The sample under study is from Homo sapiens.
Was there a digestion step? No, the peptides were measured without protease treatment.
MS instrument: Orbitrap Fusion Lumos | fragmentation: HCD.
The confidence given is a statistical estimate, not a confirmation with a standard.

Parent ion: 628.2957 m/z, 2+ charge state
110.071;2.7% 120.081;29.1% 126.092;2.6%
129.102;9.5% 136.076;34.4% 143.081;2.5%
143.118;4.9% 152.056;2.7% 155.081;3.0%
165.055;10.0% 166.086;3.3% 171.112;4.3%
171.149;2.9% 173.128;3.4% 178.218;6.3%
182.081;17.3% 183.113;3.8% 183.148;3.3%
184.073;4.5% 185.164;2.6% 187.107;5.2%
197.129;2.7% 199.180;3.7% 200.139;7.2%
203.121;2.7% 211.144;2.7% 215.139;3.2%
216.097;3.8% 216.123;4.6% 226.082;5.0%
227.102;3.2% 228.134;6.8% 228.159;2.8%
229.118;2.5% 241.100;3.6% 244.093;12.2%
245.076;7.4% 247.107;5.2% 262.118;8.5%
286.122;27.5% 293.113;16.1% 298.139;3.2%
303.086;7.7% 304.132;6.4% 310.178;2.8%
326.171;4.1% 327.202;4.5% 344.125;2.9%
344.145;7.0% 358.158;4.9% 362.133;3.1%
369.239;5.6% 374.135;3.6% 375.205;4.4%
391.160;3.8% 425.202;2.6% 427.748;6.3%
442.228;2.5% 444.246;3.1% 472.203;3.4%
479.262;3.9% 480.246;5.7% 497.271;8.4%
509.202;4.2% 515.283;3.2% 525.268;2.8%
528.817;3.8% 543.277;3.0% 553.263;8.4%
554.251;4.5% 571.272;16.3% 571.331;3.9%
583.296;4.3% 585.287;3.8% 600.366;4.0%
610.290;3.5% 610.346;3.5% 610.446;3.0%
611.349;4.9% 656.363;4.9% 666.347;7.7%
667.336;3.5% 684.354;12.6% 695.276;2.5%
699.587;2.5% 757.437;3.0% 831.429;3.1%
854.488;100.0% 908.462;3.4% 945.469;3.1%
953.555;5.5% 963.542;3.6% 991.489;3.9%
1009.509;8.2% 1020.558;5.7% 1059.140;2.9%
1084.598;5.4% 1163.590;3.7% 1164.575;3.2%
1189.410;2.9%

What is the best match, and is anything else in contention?
QVVDEIFNEY (0.99)

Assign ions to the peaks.
120.081 → immonium F
136.076 → immonium Y
182.081 → y1
200.139 → a2
228.134 → b2
293.113 → y2-H2O
310.178 → b3-NH3
327.202 → b3
344.145 → int VDE
358.158 → int DEI
375.205 → int IFN
391.160 → int FNE
425.202 → b4-NH3
442.228 → b4
543.277 → a5
553.263 → b5-H2O
554.251 → b5-NH3
571.272 → b5
656.363 → a6
666.347 → b6-H2O
667.336 → b6-NH3
684.354 → b6
831.429 → b7
945.469 → b8